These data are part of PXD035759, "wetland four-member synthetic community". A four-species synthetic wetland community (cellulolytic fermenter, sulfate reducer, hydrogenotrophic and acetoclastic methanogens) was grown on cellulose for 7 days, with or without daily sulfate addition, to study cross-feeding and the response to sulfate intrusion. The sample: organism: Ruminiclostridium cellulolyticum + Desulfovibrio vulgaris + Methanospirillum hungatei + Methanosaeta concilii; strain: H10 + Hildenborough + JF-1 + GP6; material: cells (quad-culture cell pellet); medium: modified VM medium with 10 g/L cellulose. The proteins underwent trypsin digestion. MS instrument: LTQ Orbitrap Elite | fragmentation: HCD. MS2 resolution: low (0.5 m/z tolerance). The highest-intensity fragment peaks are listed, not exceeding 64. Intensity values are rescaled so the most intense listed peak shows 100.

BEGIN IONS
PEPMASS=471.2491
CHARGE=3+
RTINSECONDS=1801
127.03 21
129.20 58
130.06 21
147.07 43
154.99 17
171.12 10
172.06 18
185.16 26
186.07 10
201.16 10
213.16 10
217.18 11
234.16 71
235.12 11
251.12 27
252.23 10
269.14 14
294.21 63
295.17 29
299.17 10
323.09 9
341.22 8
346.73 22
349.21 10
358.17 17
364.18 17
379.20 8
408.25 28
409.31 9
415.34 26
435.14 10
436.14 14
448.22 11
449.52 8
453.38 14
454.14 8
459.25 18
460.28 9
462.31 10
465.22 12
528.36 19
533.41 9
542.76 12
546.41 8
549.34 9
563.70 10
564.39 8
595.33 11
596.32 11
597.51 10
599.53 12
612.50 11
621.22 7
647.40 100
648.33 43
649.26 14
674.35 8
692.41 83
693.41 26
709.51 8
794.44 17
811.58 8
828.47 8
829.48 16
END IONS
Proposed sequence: GNNALLHPFVDSK [very strong]
Modifications: none
Elemental formula: C63H98N18O19
Explained intensity: 37%
Source protein: DNA gyrase/topoisomerase IV subunit A (Ccel_1399, B8I1F5)
Protein's organism: Ruminiclostridium cellulolyticum
Labelled peaks:
147.07	y(1)+
234.16	y(2)+
349.21	y(3)+
448.22	y(4)+
595.33	y(5)+
692.41	y(6)+
346.73	y(6)++
829.48	y(7)+
415.34	y(7)++
528.36	y(9)++
621.22	y(11)++
172.06	b(2)+
129.20	y(1)-H2O+
217.18	y(2)-NH3+
674.35	y(6)-H2O+
269.14	b(3)-NH3+
693.41	y(6)+ 13C